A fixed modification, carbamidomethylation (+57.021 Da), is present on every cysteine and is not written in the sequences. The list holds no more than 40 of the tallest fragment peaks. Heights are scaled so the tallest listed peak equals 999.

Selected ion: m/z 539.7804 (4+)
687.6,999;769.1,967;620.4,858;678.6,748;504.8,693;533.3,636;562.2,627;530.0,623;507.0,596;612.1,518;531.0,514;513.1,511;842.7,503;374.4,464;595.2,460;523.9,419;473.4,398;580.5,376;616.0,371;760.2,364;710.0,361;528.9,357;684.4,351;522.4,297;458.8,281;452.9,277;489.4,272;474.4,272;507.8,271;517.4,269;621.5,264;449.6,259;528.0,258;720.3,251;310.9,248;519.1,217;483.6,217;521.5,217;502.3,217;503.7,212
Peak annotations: 374.4 y3; 473.4 y4; 620.4 y5; 310.9 y5²⁺; 530.0 b10²⁺; 687.6 b13²⁺; 458.8 b13³⁺; 769.1 b14²⁺; 842.7 b15²⁺; 562.2 b15³⁺; 595.2 b6 or b16³⁺; 621.5 y5 isotope
ID: GVTLSHHNIVNNSYFVAQR, highly likely
Modified residues: none
Formula: C95H146N30O28
Calculated mass: 2155.0923 Da
Intensity explained: 39%
Cleavages seen: 5 of 18
Measured neutral mass: 2155.092 Da

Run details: The sample under study is from Magallana gigas. Sample details: material: gill mitochondria; extract: phosphoprotein-enriched mitochondrial proteins. The protein sample was treated with trypsin for digestion. Fragment m/z values are accurate only to about 0.5.